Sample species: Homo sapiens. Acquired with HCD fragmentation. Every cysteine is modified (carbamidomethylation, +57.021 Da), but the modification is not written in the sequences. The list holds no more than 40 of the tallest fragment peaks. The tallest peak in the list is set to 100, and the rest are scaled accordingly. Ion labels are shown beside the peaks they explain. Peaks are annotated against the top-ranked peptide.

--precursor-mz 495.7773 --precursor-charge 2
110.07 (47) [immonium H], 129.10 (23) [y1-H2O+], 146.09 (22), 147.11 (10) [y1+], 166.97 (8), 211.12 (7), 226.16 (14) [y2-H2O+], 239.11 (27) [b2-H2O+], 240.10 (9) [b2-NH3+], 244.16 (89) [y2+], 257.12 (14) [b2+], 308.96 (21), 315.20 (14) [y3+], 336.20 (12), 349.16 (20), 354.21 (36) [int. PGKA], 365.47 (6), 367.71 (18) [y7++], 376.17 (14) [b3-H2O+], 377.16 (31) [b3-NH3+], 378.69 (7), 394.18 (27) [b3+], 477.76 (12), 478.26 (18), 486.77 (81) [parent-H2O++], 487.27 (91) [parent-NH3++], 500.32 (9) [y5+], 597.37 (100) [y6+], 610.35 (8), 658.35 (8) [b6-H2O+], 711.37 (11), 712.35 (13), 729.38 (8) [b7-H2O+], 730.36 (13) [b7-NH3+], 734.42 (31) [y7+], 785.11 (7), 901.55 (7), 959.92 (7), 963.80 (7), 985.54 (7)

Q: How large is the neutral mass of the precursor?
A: 989.540 Da; that is (m/z − 1.00728) times 2.

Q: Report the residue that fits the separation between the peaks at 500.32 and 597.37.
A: Delta = 97.05; match: proline (P) (residue mass 97.05).

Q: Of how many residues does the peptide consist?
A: Its length is 9 residues.

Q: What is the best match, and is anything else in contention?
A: QQHPGKAPK
Estimated probability: 99%

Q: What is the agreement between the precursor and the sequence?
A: The theoretical m/z is 495.7776, which gives an error of -0.6 ppm.

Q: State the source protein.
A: Immunoglobulin lambda variable 2-8 (IGLV2-8, P01709), residues 58 to 66; number of other genes with the same peptide: 3.

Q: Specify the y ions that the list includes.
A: y1, y2, y3, y5, y6 and y7.